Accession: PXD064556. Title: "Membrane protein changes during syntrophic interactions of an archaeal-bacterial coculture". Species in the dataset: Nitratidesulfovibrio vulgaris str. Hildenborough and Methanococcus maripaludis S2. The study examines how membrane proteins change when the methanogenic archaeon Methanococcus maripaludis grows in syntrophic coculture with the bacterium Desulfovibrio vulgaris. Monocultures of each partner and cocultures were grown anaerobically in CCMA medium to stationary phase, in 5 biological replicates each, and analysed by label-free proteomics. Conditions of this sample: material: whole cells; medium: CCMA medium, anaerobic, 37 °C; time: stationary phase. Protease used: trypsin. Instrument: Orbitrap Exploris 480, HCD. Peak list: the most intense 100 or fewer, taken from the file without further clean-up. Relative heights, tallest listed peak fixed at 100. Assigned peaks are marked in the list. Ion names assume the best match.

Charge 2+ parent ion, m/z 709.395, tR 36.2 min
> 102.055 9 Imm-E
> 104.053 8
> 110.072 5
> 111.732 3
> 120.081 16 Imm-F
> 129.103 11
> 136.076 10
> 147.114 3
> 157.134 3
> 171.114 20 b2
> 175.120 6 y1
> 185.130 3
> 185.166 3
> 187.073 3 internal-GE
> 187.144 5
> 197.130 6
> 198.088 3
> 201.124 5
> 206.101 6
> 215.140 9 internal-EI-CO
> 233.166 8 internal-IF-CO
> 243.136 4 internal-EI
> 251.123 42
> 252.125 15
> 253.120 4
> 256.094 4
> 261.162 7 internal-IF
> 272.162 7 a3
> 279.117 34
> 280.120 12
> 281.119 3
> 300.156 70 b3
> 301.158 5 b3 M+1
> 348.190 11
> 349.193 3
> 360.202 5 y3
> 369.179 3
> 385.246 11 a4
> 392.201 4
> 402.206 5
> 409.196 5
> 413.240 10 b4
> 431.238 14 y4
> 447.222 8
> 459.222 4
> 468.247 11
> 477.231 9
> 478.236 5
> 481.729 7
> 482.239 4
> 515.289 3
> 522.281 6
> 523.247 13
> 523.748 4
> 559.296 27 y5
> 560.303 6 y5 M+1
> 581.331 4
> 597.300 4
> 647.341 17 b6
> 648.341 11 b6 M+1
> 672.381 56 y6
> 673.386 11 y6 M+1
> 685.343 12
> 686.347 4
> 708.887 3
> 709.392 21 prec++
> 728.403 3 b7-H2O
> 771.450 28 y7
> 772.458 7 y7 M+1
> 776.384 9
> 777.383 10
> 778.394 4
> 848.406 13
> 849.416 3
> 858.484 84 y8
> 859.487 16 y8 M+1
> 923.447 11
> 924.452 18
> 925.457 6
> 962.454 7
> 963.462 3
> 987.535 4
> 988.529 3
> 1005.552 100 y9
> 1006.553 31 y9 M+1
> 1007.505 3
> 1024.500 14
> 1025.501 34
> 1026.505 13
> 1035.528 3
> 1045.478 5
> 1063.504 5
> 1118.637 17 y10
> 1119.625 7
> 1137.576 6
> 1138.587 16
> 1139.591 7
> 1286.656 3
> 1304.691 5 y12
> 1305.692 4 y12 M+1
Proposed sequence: LGEIFSVIQANAR [very high]
PTMs: none | Chemical formula: C63H104N18O19 | Explained intensity: 55% | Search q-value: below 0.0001 | Protein match: histidine kinase (DVU_3216, Q726D7) | Protein positions: 88-100 | Observed mass: 1416.775 Da | Order not fixed by the main ion series: N11-A12
Apparently also in the isolation window: MFITFEGIEGSGK, 2+, precursor 708.35. Ions: y1 147.11, b2 279.12, y4 348.19, b3 392.20, y5 477.23, y8 776.38, y9 923.45, y10 1024.50, y11 1137.58